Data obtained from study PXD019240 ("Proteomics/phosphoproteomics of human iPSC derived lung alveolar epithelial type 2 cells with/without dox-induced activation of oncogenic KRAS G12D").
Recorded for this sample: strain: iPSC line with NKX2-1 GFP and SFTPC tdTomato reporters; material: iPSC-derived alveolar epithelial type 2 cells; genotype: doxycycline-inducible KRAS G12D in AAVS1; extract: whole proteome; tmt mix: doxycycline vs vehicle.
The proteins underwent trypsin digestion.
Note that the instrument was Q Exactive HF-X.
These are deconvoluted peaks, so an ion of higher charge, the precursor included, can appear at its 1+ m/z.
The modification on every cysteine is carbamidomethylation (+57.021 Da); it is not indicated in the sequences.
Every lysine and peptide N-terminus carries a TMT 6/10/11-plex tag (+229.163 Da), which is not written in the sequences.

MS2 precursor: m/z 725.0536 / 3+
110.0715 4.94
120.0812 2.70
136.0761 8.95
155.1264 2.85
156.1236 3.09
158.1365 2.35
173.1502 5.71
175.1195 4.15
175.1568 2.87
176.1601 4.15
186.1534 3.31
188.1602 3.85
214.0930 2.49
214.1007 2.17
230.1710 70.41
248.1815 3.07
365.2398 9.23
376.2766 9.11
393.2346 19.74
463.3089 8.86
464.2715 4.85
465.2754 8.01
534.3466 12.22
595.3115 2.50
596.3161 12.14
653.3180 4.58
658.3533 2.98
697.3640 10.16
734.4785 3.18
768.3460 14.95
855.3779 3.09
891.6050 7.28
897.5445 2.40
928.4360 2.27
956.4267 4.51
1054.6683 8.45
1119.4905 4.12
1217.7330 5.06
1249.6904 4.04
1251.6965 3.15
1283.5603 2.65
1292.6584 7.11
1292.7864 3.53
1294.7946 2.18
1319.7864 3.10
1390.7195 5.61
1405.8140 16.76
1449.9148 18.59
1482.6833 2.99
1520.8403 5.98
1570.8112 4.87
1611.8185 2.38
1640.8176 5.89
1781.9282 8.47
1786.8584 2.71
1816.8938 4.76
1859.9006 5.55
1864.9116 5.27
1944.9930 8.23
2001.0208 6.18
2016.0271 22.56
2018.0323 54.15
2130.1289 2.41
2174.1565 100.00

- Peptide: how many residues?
  Residues: 12.

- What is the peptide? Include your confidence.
  1. YMEDSTYYKASK: 99%

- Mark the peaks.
  - 136.0761: imm Y
- 230.1710: tag ion
- 365.2398: a1
- 376.2766: y1
- 393.2346: b1
- 463.3089: y2
- 534.3466: y3
- 653.3180: b3
- 768.3460: b4
- 855.3779: b5
- 891.6050: y4
- 928.4360: a6
- 956.4267: b6
- 1054.6683: y5
- 1119.4905: b7
- 1217.7330: y6
- 1405.8140: y8
- 1520.8403: y9

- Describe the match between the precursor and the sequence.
  Theoretical m/z = 725.0533, thus error = +0.4 ppm.

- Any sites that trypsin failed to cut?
  1, located after K9.

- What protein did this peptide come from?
  Focal adhesion kinase 1 (PTK2, Q05397), residues 570 to 581.

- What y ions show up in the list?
  y1, y2, y3, y4, y5, y6, y8 and y9.